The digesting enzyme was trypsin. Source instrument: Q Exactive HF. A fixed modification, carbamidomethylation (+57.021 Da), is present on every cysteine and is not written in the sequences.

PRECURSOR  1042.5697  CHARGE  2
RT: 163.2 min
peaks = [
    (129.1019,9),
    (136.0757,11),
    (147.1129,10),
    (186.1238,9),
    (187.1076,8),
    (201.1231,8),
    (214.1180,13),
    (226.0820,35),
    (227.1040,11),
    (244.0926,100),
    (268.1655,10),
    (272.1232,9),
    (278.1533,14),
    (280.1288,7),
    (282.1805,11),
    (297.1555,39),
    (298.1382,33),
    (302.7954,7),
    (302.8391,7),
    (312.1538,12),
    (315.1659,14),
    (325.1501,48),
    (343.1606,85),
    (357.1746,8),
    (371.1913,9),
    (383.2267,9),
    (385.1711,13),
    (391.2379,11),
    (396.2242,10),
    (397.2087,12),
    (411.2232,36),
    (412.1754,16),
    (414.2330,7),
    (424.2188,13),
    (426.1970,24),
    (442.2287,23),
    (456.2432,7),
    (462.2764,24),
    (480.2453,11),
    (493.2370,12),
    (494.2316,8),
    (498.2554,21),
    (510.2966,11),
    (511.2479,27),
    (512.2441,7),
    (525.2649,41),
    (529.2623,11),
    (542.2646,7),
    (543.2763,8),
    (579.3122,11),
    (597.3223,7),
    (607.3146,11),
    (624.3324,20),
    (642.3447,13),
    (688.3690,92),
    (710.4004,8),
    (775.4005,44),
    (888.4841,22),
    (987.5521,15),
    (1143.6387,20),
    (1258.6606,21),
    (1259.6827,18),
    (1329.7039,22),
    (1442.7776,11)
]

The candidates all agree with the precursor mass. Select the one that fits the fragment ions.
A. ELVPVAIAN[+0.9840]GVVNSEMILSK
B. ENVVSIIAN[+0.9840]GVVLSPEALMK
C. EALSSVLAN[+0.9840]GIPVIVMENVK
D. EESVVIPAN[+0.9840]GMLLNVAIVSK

Option: B; peptide: ENVVSIIAN[+0.9840]GVVLSPEALMK. Tally of matched b and y ions: 1 for A, 17 for B, 1 for C and 2 for D.

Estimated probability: 99%
Interpreted peaks: 147.1129 = y1 +K; 278.1533 = y2 +M; 391.2379 = y3 +L; 462.2764 = y4 +A; 688.3690 = y6 +PE; 775.4005 = y7 +S; 888.4841 = y8 +L; 987.5521 = y9 +V; 1143.6387 = y11 +GV; 1258.6606 = y12 +N[+0.9840]; 1329.7039 = y13 +A; 1442.7776 = y14 +I; 244.0926 = b2 +EN; 343.1606 = b3 +V; 442.2287 = b4 +V; 529.2623 = b5 +S; 642.3447 = b6 +I; 129.1019 = y1-H2O; 226.0820 = b2-H2O; 325.1501 = b3-H2O; 424.2188 = b4-H2O; 511.2479 = b5-H2O; 624.3324 = b6-H2O; 315.1659 = a3; 414.2330 = a4; 186.1238 = internal NV-CO; 187.1076 = internal VS; 201.1231 = internal SI; 214.1180 = internal NV; 227.1040 = internal PE; 272.1232 = internal N[+0.9840]GV; 280.1288 = internal PEA-H2O; 298.1382 = internal PEA; 357.1746 = internal IAN[+0.9840]G; 371.1913 = internal N[+0.9840]GVV; 385.1711 = internal SPEA; 411.2232 = internal PEAL; 542.2646 = internal PEALM